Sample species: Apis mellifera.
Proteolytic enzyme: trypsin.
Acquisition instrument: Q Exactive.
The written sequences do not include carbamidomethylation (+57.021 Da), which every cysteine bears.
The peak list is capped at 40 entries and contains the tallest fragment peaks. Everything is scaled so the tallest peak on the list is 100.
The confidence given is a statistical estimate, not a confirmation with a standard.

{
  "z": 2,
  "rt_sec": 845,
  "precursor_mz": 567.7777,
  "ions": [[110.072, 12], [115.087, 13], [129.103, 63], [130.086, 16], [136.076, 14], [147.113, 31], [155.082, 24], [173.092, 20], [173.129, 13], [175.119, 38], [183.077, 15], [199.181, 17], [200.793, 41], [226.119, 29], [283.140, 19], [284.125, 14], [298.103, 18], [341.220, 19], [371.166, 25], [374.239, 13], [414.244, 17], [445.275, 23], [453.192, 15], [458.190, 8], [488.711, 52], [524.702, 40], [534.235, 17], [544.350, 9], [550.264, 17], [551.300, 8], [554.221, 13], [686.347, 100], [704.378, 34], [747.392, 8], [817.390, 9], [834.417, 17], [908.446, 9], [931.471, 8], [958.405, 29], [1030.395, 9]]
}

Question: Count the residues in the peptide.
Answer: It contains 10 residues.

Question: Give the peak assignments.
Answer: y1 +K at 147.113, y3 +NL at 374.239, y4 +A at 445.275, y5 +V at 544.350, y6 +C at 704.378, y1-H2O at 129.103, y1-NH3 at 130.086, b2-H2O at 183.077, b3-H2O at 284.125, a2 at 173.092

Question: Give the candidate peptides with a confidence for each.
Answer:
1. EATECVANLK	near certain, 99%